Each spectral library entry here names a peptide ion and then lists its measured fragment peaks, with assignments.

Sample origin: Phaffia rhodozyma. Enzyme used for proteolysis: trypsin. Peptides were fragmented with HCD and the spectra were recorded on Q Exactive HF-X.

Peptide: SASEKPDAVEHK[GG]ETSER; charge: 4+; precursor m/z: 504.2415
110.072/10% = imm. H
115.050/3%
120.081/10%
129.102/78%
130.086/2%
131.082/85% = a2
141.102/2%
147.113/5%
149.045/11%
150.045/3%
155.082/2%
159.076/30% = b2
167.055/39%
168.054/9%
171.076/3%
175.119/13% = y1
187.108/3%
189.087/8%
199.071/2%
213.087/4%
216.940/3%
217.082/6%
221.084/3%
233.165/14%
239.095/13%
240.134/12%
258.145/2%
261.160/5%
281.050/5%
282.051/7%
284.124/8% = internal PDA
299.062/76%
300.062/88%
327.166/2%
342.019/2%
344.976/9%
345.976/14%
355.198/3% = internal EKP
359.028/11%
360.029/22%
383.193/4% = internal PDAV
391.193/5% = y3
408.208/2%
415.037/14%
416.037/60%
432.214/3% = y6^2
434.048/3%
447.240/7%
462.925/3%
463.259/5%
466.920/3%
468.929/5%
469.262/5%
475.750/10%
485.929/4%
487.264/3%
492.241/11% = y4
495.254/2%
499.740/3% = p-H2O^4
499.990/3% = p-NH3^4
500.744/10% = y7^2
512.238/2% = internal PDAVE
541.599/6%
547.273/15% = y13^3
555.275/5%
556.259/7% = y8-H2O^2
565.264/4% = y8^2
581.285/2%
584.281/2%
600.293/2% = b6
613.292/4%
614.799/5% = y9^2
619.298/41% = y15^3
621.284/15% = y5
622.961/3%
634.356/4%
636.274/2%
636.973/4%
640.323/2%
641.315/2% = y10-H2O^2
642.977/11% = y16^3
649.296/4% = internal PDAVEH
650.318/18% = y10^2
654.283/2%
699.334/6%
707.832/6% = y11^2
727.847/3%
731.366/2%
746.421/4%
747.351/7% = y12-H2O^2
748.399/13%
756.358/100% = y12^2
820.404/12% = y13^2
856.406/2%
861.482/2%
863.422/12% = y6
891.434/3%
1000.481/9% = y7
1129.525/7% = y8
1603.544/2%
Match probability: 0.99

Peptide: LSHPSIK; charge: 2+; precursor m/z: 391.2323
110.072/10% = imm. H
120.081/4%
129.102/8% = y1-H2O
130.086/4% = y1-NH3
136.076/2%
147.113/5% = y1
149.023/100%
161.092/1%
167.034/19%
173.128/3% = a2
175.119/2%
177.102/1%
201.123/1% = b2
225.098/2%
234.145/2%
244.165/1%
255.113/2%
257.140/2%
285.135/4%
291.174/2% = y5^2
303.133/1%
334.689/1% = y6^2
338.181/1% = b3
348.671/4%
355.187/1%
356.070/3%
358.067/1%
366.192/2%
373.685/2%
384.203/2%
397.207/2%
414.234/4%
444.281/5% = y4
486.303/1%
505.234/1%
580.276/1%
592.381/1%
643.344/1%
653.304/5%
667.306/2%
668.370/1% = y6
Match probability: 0.95

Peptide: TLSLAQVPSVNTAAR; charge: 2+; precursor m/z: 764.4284
110.072/4%
120.081/5%
129.102/3%
131.133/2%
136.076/5%
144.453/2%
144.668/2%
147.113/3%
173.128/4% = internal LS-CO
175.119/6% = y1
178.420/2%
187.144/15% = a2
200.104/4% = internal AQ
201.123/7% = internal LS
215.139/15% = b2
225.805/3%
226.268/3%
244.165/3%
246.181/3%
253.130/3%
256.909/2%
256.962/3%
257.475/2%
258.108/3%
272.160/2% = internal SLA
284.160/11% = b3-H2O
294.561/2%
294.914/2%
294.978/3%
295.525/2%
302.171/8% = b3
313.186/3% = internal LAQ
337.188/3%
341.217/3%
341.840/2%
342.178/4%
342.702/2%
342.785/3%
355.198/3%
369.249/3%
382.208/2%
387.202/6%
388.205/9%
397.245/5% = b4-H2O
400.220/3% = internal SLAQ
401.256/3%
401.486/2%
401.588/3%
402.359/2%
405.213/3%
406.215/4%
468.282/7% = b5-H2O
477.496/3%
477.923/3%
478.654/3%
478.791/3%
481.278/2%
486.294/2% = b5
487.274/3%
499.288/3%
500.287/4%
501.289/5%
577.540/2%
579.035/2%
579.265/2%
596.338/3% = b6-H2O
600.357/3%
614.350/3% = b6
618.371/2%
695.408/4% = b7-H2O
712.613/3%
713.412/3%
714.966/3%
715.214/2%
815.437/100% = y8
815.527/3%
836.476/4%
836.813/6%
837.144/6%
860.146/3%
860.485/5%
860.825/5%
863.378/3%
889.168/9%
889.503/11%
889.835/9%
904.701/3%
905.054/2%
914.506/20% = y9
927.198/3%
955.872/4%
956.544/3%
1025.535/4% = y10-NH3
1042.564/22% = y10
1113.599/15% = y11
1178.523/4%
1181.349/3%
1182.394/3%
1226.685/3% = y12
1313.714/4% = y13
Match probability: 0.99